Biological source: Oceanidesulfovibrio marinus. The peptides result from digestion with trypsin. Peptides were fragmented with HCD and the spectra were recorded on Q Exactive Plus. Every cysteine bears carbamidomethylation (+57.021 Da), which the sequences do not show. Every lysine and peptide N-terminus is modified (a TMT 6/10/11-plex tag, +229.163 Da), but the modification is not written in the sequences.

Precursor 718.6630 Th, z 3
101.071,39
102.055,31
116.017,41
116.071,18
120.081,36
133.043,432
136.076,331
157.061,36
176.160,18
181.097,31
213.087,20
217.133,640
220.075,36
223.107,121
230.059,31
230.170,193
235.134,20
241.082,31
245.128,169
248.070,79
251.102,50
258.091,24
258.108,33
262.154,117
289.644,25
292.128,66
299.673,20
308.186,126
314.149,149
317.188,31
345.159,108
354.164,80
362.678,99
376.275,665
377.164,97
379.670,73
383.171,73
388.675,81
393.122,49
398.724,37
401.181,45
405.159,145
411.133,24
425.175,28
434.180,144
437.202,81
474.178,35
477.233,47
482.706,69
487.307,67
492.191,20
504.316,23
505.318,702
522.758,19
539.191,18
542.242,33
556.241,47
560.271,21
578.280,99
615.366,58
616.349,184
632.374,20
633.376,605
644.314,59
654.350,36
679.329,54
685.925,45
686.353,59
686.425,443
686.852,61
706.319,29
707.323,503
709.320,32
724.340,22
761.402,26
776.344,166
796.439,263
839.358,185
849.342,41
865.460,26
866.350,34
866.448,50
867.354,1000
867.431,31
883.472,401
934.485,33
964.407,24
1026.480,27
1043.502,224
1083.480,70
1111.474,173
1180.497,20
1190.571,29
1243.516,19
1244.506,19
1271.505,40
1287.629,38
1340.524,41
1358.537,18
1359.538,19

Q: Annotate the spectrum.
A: 101.071 [Q immonium]; 102.055 [E immonium]; 120.081 [F immonium]; 133.043 [C(cam) immonium]; 136.076 [Y immonium]; 217.133 [int. PF-CO]; 220.075 [int. CS-CO]; 223.107 [int. SY-CO]; 230.059 [int. CS-H2O]; 230.170 [cleaved tag]; 245.128 [int. PF]; 248.070 [int. CS]; 251.102 [int. SY]; 258.091 [int. CP]; 258.108 [int. QE]; 292.128 [int. YQ]; 308.186 [y3-H2O++]; 317.188 [y3++]; 376.275 [y1]; 393.122 [int. CSY-H2O]; 398.724 [y4++]; 405.159 [int. CPF]; 411.133 [int. CSY]; 477.233 [b2]; 487.307 [y2-H2O]; 492.191 [int. PFCS]; 505.318 [y2]; 539.191 [int. CSYQ]; 560.271 [b3-H2O]; 578.280 [b3]; 615.366 [y3-H2O]; 616.349 [y3-NH3]; 633.376 [y3]; 644.314 [y8++]; 679.329 [a4]; 707.323 [b4]; 796.439 [y4]; 839.358 [a5]; 849.342 [b5-H2O]; 865.460 [y5-H2O]; 866.448 [y5-NH3]; 867.354 [b5]; 883.472 [y5]; 964.407 [b6]; 1026.480 [y6-NH3]; 1043.502 [y6]; 1083.480 [a7]; 1111.474 [b7]; 1190.571 [y7]; 1243.516 [a8]; 1271.505 [b8]; 1287.629 [y8]; 1340.524 [b9-H2O]; 1358.537 [b9]; 1359.538 [b9 isotope]

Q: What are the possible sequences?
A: SCTECPFCSYQEK (confidence 99%)